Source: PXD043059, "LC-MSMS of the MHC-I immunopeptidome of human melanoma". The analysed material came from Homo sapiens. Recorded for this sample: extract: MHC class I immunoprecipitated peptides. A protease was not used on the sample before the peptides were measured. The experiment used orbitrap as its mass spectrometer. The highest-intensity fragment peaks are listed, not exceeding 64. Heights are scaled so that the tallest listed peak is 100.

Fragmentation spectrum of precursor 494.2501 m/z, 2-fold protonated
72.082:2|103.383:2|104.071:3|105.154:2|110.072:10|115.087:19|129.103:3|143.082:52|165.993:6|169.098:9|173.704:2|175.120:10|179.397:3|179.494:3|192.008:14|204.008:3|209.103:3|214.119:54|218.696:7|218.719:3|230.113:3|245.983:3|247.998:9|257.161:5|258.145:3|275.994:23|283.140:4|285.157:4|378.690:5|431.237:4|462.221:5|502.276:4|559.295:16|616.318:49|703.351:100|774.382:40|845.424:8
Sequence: AAAASGGAQQR (prob. 90%)
Formula: C38H66N16O15 | Precursor mass error: -3.8 ppm | Explained intensity: 75% | Bond coverage: 8 of 10 | Protein: AT-rich interactive domain-containing protein 1A (ARID1A, O14497) | Species: Homo sapiens | Precursor neutral mass: 986.486 Da
Ions assigned: [(175.12, "y1"), (431.24, "y3"), (502.28, "y4"), (559.30, "y5"), (616.32, "y6"), (703.35, "y7"), (774.38, "y8"), (845.42, "y9"), (143.08, "b2"), (214.12, "b3"), (285.16, "b4"), (378.69, "y8-H2O 2+"), (115.09, "a2"), (257.16, "a4"), (230.11, "int. AAS")]